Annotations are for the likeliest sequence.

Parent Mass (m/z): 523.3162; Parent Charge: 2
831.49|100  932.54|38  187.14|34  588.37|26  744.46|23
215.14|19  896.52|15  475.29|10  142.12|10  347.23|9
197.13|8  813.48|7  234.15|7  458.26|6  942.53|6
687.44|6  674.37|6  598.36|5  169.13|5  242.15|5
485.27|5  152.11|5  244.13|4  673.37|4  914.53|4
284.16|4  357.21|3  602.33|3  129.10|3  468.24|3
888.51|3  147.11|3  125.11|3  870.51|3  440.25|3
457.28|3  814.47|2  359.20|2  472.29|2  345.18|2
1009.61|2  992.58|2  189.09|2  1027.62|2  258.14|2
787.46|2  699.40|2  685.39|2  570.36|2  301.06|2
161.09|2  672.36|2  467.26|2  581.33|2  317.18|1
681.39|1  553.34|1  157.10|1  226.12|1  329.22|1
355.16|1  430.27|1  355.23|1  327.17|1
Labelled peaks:
  129.10 y1-H2O
  147.11 y1
  157.10 GV internal
  161.09 TS-CO internal
  187.14 a2
  189.09 TS internal
  197.13 b2-H2O
  215.14 b2
  226.12 SGV-H2O internal
  234.15 y2
  242.15 LQ internal
  244.13 SGV internal
  284.16 b3-H2O
  329.22 y3-H2O
  345.18 TSGV internal
  347.23 y3
  355.23 LQL internal
  357.21 SGVL internal
  430.27 a5
  440.25 b5-H2O
  457.28 y4-H2O
  458.26 b5
  475.29 y4
  553.34 b6-H2O
  570.36 y5-H2O
  588.37 y5
  681.39 b7-H2O
  687.44 y6
  699.40 b7
  744.46 y7
  813.48 y8-H2O
  814.47 y8-NH3
  831.49 y8
  914.53 y9-H2O
  932.54 y9
Match: LTSGVLQLSK, 0.99
Elemental formula: C46H84N12O15
Precursor error: -0.1 ppm
Bonds covered: 9 of 9
Precursor neutral mass: 1044.618 Da
Residues the ladder does not order: none

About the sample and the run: Organisms in this study: Spodoptera frugiperda and Trichoplusia ni. Experimental condition: strain: High Five; material: cells; extract: tryptic peptides, high pH reversed-phase prefractionated; method: MaxQuant Andromeda peak list, HCD FTMS. Cleaved with trypsin. Multiply charged fragments may be listed at their singly charged m/z, since the data were charge-deconvoluted.